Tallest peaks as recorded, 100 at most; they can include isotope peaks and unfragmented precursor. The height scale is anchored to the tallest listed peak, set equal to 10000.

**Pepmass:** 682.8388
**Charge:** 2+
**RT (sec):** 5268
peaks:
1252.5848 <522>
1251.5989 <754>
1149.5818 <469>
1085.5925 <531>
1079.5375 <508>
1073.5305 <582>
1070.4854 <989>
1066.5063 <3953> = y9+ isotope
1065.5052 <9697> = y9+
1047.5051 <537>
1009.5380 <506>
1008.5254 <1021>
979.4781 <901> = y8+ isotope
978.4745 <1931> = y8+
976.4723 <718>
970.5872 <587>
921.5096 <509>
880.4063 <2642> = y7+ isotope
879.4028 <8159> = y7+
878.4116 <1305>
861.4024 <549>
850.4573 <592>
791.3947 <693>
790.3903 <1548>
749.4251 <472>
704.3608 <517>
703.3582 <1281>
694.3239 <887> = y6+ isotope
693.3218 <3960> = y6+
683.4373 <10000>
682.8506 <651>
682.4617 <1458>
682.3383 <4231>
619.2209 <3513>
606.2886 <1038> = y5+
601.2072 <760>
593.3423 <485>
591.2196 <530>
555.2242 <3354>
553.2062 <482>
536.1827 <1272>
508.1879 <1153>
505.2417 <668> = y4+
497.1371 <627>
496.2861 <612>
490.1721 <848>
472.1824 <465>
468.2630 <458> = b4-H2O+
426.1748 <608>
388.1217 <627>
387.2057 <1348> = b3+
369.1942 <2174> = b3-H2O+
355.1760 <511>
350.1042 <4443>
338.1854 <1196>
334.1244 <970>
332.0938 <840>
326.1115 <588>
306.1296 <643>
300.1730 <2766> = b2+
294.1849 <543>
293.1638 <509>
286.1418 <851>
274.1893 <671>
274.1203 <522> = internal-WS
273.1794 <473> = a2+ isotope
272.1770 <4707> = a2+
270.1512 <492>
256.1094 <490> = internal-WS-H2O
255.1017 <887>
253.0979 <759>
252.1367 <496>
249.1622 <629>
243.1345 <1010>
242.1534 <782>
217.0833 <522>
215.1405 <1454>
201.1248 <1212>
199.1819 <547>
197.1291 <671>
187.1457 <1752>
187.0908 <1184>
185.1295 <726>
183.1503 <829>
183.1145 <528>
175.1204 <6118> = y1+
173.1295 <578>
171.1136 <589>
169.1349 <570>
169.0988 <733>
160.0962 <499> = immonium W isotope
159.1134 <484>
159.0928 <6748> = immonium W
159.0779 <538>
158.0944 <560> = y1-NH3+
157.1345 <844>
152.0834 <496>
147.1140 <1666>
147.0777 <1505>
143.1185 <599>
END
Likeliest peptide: IWSVWSTSQDR
Confidence: 0.99
Elemental formula: C61H89N17O19 | Theoretical neutral mass: 1363.6521 Da | Precursor mass error: +8.0 ppm | Bond coverage: 7 of 10 | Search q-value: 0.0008 | From protein: Gem-associated protein 5 (A0A8R2DLY2) | Location: 486-496 | Measured neutral mass: 1363.663 Da

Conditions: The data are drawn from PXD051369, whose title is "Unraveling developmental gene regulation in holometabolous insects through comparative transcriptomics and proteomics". The sample analysed here came from Bombyx mori. Cleaved with trypsin. These are HCD spectra acquired on Orbitrap Exploris 480.